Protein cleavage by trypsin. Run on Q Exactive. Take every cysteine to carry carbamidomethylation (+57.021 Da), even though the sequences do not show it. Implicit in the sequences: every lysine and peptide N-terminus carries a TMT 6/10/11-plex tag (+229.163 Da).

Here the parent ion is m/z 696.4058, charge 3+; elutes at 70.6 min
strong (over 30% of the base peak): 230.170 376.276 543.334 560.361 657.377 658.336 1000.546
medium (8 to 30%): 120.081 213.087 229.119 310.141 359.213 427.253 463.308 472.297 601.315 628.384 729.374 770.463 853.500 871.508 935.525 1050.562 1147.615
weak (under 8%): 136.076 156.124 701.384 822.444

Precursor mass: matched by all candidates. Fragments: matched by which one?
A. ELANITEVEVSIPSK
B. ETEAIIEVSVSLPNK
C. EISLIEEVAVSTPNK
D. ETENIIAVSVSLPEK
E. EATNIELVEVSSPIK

Option: A; peptide: ELANITEVEVSIPSK.

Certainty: 90%
Fragment assignments:
  229.119 internal-EV
  230.170 intact tag
  359.213 b1
  376.276 y1
  463.308 y2
  472.297 b2
  543.334 b3
  560.361 y3
  657.377 b4
  770.463 b5
  853.500 b6-H2O
  871.508 b6
  1000.546 b7